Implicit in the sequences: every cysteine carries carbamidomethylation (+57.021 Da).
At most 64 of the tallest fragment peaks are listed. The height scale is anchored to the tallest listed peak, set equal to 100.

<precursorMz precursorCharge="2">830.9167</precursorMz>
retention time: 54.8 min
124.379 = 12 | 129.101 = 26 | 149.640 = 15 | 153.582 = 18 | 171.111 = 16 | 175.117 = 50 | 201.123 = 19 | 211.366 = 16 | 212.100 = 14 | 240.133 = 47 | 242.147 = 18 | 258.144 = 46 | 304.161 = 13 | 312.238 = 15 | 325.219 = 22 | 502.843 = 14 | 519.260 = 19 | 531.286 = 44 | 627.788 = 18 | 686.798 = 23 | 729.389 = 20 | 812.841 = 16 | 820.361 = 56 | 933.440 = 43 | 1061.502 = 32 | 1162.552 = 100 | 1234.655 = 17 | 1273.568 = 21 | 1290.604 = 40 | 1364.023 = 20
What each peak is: 175.117 (y1 +R), 304.161 (y2 +E), 531.286 (y5 +GGI), 820.361 (y7 +CE), 933.440 (y8 +L), 1061.502 (y9 +Q), 1162.552 (y10 +T), 1290.604 (y11 +Q), 171.111 (b2 +LG), 258.144 (b3 +S), 1273.568 (y11-NH3), 240.133 (b3-H2O), 201.123 (int SL), 242.147 (int LQ)
Peptide: LGSLQTQLCEGGIER 0.99
Mods: only the fixed ones
Elemental formula: C68H117N21O25S
Monoisotopic mass: 1659.8250 Da
Precursor mass error: -3.7 ppm
Matched intensity: 66%
Protein: D-3-phosphoglycerate dehydrogenase (serA, A0A0K2GHQ9)
Order taken from the database: L1-G2, C9-E10, G11-I13

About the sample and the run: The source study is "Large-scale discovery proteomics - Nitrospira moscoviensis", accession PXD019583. Species: Nitrospira moscoviensis. Recorded for this sample: run type: fraction series; strain: M-1; genome: NZ_CP011801.1; material: cells; medium: NOB mineral salts medium with nitrite; setting: membrane bioreactor, steady state; extract: soluble protein fraction, high pH reversed-phase fractionated; fraction: high pH fraction 3. The sample was digested using trypsin. The instrument used was Q Exactive.